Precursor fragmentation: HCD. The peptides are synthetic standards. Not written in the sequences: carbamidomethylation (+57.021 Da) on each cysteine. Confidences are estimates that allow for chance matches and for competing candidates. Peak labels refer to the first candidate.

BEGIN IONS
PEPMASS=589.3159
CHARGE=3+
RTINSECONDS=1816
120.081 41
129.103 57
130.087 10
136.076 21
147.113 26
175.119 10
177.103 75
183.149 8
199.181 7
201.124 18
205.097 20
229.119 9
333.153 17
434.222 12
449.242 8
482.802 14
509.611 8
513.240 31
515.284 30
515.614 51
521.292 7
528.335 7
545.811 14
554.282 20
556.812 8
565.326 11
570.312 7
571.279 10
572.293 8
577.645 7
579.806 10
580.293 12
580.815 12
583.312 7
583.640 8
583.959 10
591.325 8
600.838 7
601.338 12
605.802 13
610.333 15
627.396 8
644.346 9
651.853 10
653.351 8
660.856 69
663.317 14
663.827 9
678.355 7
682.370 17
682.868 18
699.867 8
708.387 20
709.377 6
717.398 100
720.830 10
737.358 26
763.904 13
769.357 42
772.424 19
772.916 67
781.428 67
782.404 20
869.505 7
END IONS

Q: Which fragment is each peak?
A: Imm-F 120.081 | y1-H2O 129.103 | y1-NH3 130.087 | y1 147.113 | a2 177.103 | b2 205.097 | b3 333.153 | y4 434.222 | y9(2+) 545.811 | y14(3+) 570.312 | y5 571.279 | precursor-H2O(3+) 583.312 | precursor-NH3(3+) 583.640 | y10(2+) 610.333 | y11-H2O(2+) 651.853 | y11(2+) 660.856 | b12-H2O(2+) 708.387 | y13-H2O(2+) 772.424 | y13-NH3(2+) 772.916 | y13(2+) 781.428

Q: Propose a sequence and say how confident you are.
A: GFQLTEHLRLHTGEK (near certain)